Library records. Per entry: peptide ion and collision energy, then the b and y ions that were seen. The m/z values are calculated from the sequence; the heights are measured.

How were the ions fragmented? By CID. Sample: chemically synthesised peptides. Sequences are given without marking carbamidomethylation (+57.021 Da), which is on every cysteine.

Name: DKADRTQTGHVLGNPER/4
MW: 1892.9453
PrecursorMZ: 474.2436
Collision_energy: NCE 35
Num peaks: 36
175.119 3 y1
201.111 3 y3^2+
244.129 2 b2
258.132 1 y4^2+
304.162 1 y2
343.185 4 y6^2+
344.175 1 b6^2+
370.848 13 b10^3+
392.719 6 y7^2+
401.214 15 y3
403.211 2 y11^3+
403.871 27 b11^3+
430.193 2 b4
436.893 2 y12^3+
441.565 39 b12^3+
458.728 4 b8^2+
461.249 15 y8^2+
487.239 2 b9^2+
489.759 9 y9^2+
498.587 23 b14^3+
515.257 8 y4
527.269 11 y14^3+
530.938 2 b15^3+
540.283 3 y10^2+
550.948 100 y15^3+
555.768 96 b10^2+
572.279 58 y5
573.952 5 b16^3+
593.647 1 y16^3+
605.302 43 b11^2+
661.844 1 b12^2+
685.363 25 y6
687.342 2 b6
690.355 3 b13^2+
747.376 5 b14^2+
784.431 2 y7

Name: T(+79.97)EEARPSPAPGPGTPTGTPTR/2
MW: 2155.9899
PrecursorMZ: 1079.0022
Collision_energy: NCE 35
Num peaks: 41
373.219 3 y3
474.267 4 y4
521.270 1 y11^2+
558.740 2 b10^2+
569.796 11 y12^2+
587.250 4 b11^2+
605.315 2 y13^2+
632.336 3 y6
635.777 2 b12^2+
653.841 2 y14^2+
667.245 5 b5
697.357 2 y15^2+
714.811 2 b14^2+
729.389 12 y7
745.884 2 y16^2+
764.297 1 b6
813.862 3 b16^2+
823.934 17 y17^2+
830.437 7 y8
842.372 4 b17^2+
851.329 4 b7
859.453 100 y18^2+
887.458 2 y9
892.896 2 b18^2+
923.974 79 y19^2+
941.423 2 b19^2+
948.382 7 b8
984.511 14 y10
988.495 89 y20^2+
991.946 8 b20^2+
1019.419 18 b9
1041.532 1 y11
1138.585 14 y12
1173.494 4 b11
1306.675 6 y14
1327.568 2 b13
1428.615 5 b14
1490.760 17 y16
1683.737 1 b17
1784.785 3 b18
1881.838 3 b19

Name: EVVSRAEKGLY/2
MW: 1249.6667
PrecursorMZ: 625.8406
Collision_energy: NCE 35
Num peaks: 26
182.081 10 y1
229.118 12 b2
295.165 6 y2
328.187 3 b3
340.684 14 y6^2+
352.187 6 y3
415.219 3 b4
418.735 2 y7^2+
450.251 7 b8^2+
462.251 13 y8^2+
478.762 47 b9^2+
480.282 37 y4
511.785 61 y9^2+
535.304 100 b10^2+
561.319 22 y10^2+
571.320 7 b5
609.324 10 y5
642.357 10 b6
680.361 6 y6
771.400 66 b7
836.462 11 y7
899.495 59 b8
923.495 29 y8
956.516 14 b9
1022.563 24 y9
1069.600 8 b10

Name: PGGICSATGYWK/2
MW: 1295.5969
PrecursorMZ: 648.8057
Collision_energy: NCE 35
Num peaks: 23
212.103 12 b3
325.187 18 b4
333.192 18 y2
363.184 2 y6^2+
485.218 16 b5
486.716 7 y8^2+
496.255 8 y3
543.258 4 y9^2+
553.277 23 y4
571.769 2 y10^2+
572.250 3 b6
600.279 4 y11^2+
654.325 12 y5
725.362 20 y6
744.334 4 b8
801.356 5 b9
812.394 49 y7
964.419 21 b10
972.424 100 y8
1085.508 9 y9
1142.530 19 y10
1150.499 15 b11
1199.551 22 y11

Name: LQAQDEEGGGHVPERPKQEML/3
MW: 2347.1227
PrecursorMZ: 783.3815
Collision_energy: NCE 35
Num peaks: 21
242.150 4 b2
313.187 2 b3
556.273 2 b5
561.744 1 b11^2+
564.298 12 y9^2+
611.278 1 b12^2+
613.832 2 y10^2+
710.872 1 y12^2+
767.893 8 y14^2+
832.415 6 y15^2+
896.936 11 y16^2+
914.950 1 b17^2+
954.449 16 y17^2+
978.980 1 b18^2+
1018.479 12 y18^2+
1043.501 2 b19^2+
1053.997 100 y19^2+
1109.021 2 b20^2+
1122.481 1 b11
1127.588 7 y9
1221.549 5 b12

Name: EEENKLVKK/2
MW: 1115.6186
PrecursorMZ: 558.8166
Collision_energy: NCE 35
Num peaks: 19
244.184 3 y4^2+
259.092 40 b2
275.208 17 y2
365.253 23 y6^2+
374.276 20 y3
421.716 10 b7^2+
429.774 40 y7^2+
485.764 7 b8^2+
487.360 53 y4
494.295 50 y8^2+
502.178 100 b4
615.455 20 y5
630.273 10 b5
729.498 33 y6
743.357 7 b6
842.425 77 b7
858.541 37 y7
970.520 97 b8
987.583 7 y8

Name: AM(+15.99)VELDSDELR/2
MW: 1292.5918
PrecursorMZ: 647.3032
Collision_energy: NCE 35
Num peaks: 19
219.080 19 b2
288.203 7 y2
318.148 19 b3
417.246 7 y3
447.191 20 b4
532.273 16 y4
538.267 4 y9^2+
560.275 25 b5
611.785 6 y10^2+
619.305 31 y5
675.302 13 b6
734.332 74 y6
762.334 5 b7
847.416 62 y7
877.361 4 b8
976.458 66 y8
1006.403 6 b9
1075.527 100 y9
1119.487 7 b10

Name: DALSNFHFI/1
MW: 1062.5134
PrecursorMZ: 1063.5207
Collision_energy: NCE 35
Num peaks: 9
416.229 17 y3
563.298 6 y4
648.299 9 b6
677.341 6 y5
764.373 12 y6
785.358 66 b7
877.457 7 y7
932.426 100 b8
948.494 21 y8

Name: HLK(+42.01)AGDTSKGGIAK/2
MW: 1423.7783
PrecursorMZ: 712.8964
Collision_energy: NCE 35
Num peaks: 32
218.150 7 y2
251.150 42 b2
331.234 1 y3
383.198 1 b7^2+
388.255 3 y4
421.256 21 b3
445.277 20 y5
467.254 2 y10^2+
492.293 19 b4
502.772 7 y11^2+
547.783 8 b11^2+
549.314 5 b5
573.372 7 y6
587.825 9 y12^2+
604.325 14 b12^2+
639.844 22 b13^2+
644.367 31 y13^2+
660.404 10 y7
664.341 78 b6
761.452 45 y8
765.389 13 b7
852.421 9 b8
876.479 9 y9
933.500 42 y10
980.516 10 b9
1004.537 68 y11
1037.537 2 b10
1094.559 3 b11
1174.643 100 y12
1207.643 11 b12
1278.680 10 b13
1287.727 7 y13

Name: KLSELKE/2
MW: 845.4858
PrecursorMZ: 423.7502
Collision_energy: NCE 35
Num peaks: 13
148.060 38 y1
242.186 30 b2
276.155 20 y2
329.218 2 b3
350.224 15 b6^2+
359.703 30 y6^2+
389.239 58 y3
458.261 38 b4
518.282 5 y4
571.345 60 b5
605.314 98 y5
699.440 75 b6
718.398 100 y6

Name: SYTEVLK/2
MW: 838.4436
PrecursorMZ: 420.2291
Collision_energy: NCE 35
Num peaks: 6
147.113 1 y1
251.103 28 b2
352.150 1 b3
488.308 3 y4
589.356 100 y5
693.345 3 b6

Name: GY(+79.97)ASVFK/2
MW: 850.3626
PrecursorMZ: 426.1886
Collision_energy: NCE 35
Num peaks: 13
147.113 11 y1
276.163 5 y5^2+
294.181 47 y2
301.058 69 b2
372.096 28 b3
393.250 15 y3
397.678 9 y6^2+
459.128 8 b4
480.282 38 y4
551.319 100 y5
558.196 12 b5
705.264 9 b6
794.348 1 y6